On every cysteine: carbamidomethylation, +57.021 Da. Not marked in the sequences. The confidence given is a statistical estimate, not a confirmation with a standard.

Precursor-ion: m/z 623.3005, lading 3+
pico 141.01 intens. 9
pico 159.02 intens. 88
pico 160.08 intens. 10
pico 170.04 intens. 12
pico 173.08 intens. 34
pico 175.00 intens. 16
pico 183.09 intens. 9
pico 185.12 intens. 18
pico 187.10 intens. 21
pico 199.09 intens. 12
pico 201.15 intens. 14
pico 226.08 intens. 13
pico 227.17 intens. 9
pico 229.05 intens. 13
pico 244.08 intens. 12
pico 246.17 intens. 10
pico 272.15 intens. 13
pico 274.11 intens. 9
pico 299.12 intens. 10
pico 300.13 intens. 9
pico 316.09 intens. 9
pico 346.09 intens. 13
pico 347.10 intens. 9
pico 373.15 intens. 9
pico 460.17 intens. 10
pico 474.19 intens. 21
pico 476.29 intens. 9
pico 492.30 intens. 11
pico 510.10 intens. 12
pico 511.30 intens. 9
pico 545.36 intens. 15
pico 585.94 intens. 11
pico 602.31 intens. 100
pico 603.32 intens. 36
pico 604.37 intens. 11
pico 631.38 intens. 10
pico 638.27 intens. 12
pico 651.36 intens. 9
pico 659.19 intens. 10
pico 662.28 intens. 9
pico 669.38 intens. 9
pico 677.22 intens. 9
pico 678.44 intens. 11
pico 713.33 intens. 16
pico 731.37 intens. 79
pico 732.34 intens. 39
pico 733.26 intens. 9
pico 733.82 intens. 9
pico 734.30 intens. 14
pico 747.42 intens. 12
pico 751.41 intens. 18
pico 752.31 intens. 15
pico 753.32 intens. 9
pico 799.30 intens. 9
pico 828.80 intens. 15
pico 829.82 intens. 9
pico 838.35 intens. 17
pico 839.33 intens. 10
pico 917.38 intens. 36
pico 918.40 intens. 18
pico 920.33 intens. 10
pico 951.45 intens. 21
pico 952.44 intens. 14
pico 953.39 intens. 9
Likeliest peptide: SIKYWCLWEGAQNGR
Posterior probability: 99%
Alternative assignments: n/a
PTMs: only the fixed ones; Chemical formula: C84H122N24O23S; Monoisotopic mass: 1866.8835 Da; Precursor mass error: -2.1 ppm; Share of listed intensity explained: 56%; Backbone bonds with an ion: 10 of 14; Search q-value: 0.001; From protein: Polymeric immunoglobulin receptor (PIGR, P01833); Protein's organism: Homo sapiens; Neutral mass: 1866.880 Da
Annotation:
- 159.02: immonium W
- 173.08: a2
- 175.00: y1
- 183.09: b2-H2O
- 201.15: b2
- 346.09: y3
- 474.19: y4
- 476.29: b7++
- 492.30: b4
- 545.36: y5
- 602.31: y6
- 603.32: y6 M+1
- 662.28: b10++
- 731.37: y7
- 732.34: y7 M+1
- 838.35: b6
- 839.33: b6 M+1
- 917.38: y8
- 918.40: y8 M+1
- 951.45: b7
- 952.44: b7 M+1

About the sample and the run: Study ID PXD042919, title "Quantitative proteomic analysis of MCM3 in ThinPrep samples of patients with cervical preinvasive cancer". Species of origin: Homo sapiens. Pilot clinical proteomics study testing whether proteins measured in residual ThinPrep cervical cytology samples (notably MCM3 and EVPL) can discriminate women with no lesion (NILM), ASC-US and low-grade lesion or worse (≥LSIL). These runs are the label-free DDA shotgun analyses of individual patient ThinPrep samples, measured in monthly batches on two Orbitrap instruments; targeted PRM was used for quantification. Conditions of this sample: material: cervical cytology cells (ThinPrep liquid-based sample); method: Orbitrap Fusion, DDA. Digestion protease: trypsin. Expect fragment mass errors of up to 0.5 m/z.